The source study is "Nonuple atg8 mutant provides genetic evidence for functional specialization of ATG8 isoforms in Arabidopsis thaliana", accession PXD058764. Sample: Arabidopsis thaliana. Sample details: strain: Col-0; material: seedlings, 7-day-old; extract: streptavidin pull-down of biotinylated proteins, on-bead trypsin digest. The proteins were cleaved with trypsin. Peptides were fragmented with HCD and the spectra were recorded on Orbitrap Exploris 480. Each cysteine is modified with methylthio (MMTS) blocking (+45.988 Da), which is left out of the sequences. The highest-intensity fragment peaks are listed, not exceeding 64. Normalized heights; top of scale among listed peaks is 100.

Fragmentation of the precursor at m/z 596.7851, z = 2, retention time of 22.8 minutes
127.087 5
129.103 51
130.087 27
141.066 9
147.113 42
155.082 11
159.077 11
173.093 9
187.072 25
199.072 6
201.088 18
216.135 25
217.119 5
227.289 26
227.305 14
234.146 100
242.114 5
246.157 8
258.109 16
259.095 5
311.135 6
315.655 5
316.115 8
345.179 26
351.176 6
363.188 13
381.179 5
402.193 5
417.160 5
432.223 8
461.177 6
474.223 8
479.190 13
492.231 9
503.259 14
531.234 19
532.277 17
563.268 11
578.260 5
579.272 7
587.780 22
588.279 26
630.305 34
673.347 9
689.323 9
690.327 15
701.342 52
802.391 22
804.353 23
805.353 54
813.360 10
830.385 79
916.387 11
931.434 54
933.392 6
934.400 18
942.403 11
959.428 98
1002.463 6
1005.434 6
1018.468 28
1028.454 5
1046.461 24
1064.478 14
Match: RMNEVAEESK
Estimated probability: 0.99
Competing matches: none
Modified residues: none; Monoisotopic mass: 1191.5554 Da; Precursor mass error: +0.2 ppm; Intensity explained: 69%; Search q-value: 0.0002; Measured neutral mass: 1191.556 Da; Residues the ladder does not order: R1-N3
Interpreted peaks:
127.087 5 unknown
129.103 51 y1-H2O
130.087 27 y1-NH3
141.066 9 unknown
147.113 42 y1
155.082 11 unknown
159.077 11 unknown
173.093 9 AE-CO internal
187.072 25 unknown
199.072 6 unknown
201.088 18 AE internal
216.135 25 y2-H2O
217.119 5 y2-NH3
227.289 26 unknown
227.305 14 unknown
234.146 100 y2
242.114 5 unknown
246.157 8 unknown
258.109 16 unknown
259.095 5 EE internal
311.135 6 unknown
315.655 5 b5(2+)
316.115 8 unknown
345.179 26 y3-H2O
351.176 6 b6(2+)
363.188 13 y3
381.179 5 unknown
402.193 5 b3
417.160 5 AEES internal
432.223 8 unknown
461.177 6 unknown
474.223 8 y4-H2O
479.190 13 unknown
492.231 9 y4
503.259 14 unknown
531.234 19 b4
532.277 17 unknown
563.268 11 y5
578.260 5 unknown
579.272 7 unknown
587.780 22 precursor-H2O(2+)
588.279 26 precursor-NH3(2+)
630.305 34 b5
673.347 9 a6
689.323 9 unknown
690.327 15 unknown
701.342 52 b6
802.391 22 a7
804.353 23 unknown
805.353 54 unknown
813.360 10 b7-NH3
830.385 79 b7
916.387 11 unknown
931.434 54 a8
933.392 6 unknown
934.400 18 unknown
942.403 11 b8-NH3
959.428 98 b8
1002.463 6 unknown
1005.434 6 unknown
1018.468 28 a9
1028.454 5 b9-H2O
1046.461 24 b9
1064.478 14 unknown